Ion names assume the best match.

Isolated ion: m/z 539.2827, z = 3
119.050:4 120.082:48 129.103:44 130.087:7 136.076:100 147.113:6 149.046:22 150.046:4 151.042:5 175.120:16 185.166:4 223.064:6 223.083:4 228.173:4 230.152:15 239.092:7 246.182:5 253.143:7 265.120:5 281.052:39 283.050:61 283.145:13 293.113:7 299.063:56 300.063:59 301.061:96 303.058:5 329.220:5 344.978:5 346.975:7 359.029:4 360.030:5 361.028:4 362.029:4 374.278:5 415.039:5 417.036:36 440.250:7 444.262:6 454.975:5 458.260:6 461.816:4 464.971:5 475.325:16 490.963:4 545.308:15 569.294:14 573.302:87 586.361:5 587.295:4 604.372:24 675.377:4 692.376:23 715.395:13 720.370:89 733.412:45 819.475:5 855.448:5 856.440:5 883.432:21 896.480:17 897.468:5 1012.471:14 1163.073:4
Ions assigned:
* 147.113 = y1 +K
* 246.182 = y2 +V
* 374.278 = y3 +K
* 475.325 = y4 +T
* 604.372 = y5 +E
* 733.412 = y6 +E
* 896.480 = y7 +Y
* 444.262 = b4
* 573.302 = b5 +E
* 720.370 = b6 +F
* 883.432 = b7 +Y
* 1012.471 = b8 +E
* 129.103 = y1-H2O
* 130.087 = y1-NH3
* 228.173 = y2-H2O
* 586.361 = y5-H2O
* 715.395 = y6-H2O
* 545.308 = a5
* 692.376 = a6
* 230.152 = TK internal
* 265.120 = YE-CO internal
* 293.113 = YE internal
* 329.220 = TKV internal
* 458.260 = ETKV internal
* 120.082 = imm F
* 136.076 = imm Y
Suggested sequence: TRVSEFYEETKVK, probability 99%
Mods: none
Calculated mass: 1614.8253 Da
Protein: Probable bifunctional dTTP/UTP pyrophosphatase/methyltransferase protein (ASMTL, O95671)
Protein positions: 139-151
Observed mass: 1614.826 Da
Residues the ladder does not order: T1-S4

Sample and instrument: The biological source of the sample is Homo sapiens. Frag. method: HCD.